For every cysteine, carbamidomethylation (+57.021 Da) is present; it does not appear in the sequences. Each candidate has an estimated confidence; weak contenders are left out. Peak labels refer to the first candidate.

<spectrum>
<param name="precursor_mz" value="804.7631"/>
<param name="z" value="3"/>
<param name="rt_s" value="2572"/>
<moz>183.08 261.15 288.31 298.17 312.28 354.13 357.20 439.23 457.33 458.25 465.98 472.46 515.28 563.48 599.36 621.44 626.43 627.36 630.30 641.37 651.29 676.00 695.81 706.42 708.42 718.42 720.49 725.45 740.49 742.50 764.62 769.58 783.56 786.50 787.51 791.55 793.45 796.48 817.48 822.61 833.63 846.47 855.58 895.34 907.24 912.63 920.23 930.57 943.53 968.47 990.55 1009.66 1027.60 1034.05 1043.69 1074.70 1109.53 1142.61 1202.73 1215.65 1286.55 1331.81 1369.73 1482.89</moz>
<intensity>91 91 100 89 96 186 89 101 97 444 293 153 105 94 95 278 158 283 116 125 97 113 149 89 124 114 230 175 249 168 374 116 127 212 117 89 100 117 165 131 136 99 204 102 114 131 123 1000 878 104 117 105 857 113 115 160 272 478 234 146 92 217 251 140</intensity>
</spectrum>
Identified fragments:
458.25: y(4)
621.44: y(5)
720.49: y(6)
833.63: y(7)
930.57: y(8)
465.98: y(8)++
1043.69: y(9)
1215.65: y(11)
1027.60: y(19)++
261.15: b(2)
457.33: b(4)
627.36: b(6)
740.49: b(7)
855.58: b(8)
1369.73: b(13)
1482.89: b(14)
439.23: b(4)-H2O
599.36: b(11)++ or y(11)-H2O++
Likeliest peptide: LM(ox)PVGLLDLNDGDLPLVYPVDK
Confidence: very strong
Not ruled out: none
Formula: C110H178N24O34S | Matched intensity: 41% | Cleavages seen: 13 of 21 | Residues the ladder does not order: L1-M2, G5-L6, L9-D11, G12-D13, P19-K22

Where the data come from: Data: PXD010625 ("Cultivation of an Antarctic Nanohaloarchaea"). Protein digestion was performed with trypsin. Tandem mass spectra were obtained on Orbitrap Fusion Lumos. MS2 resolution: low (0.5 m/z tolerance).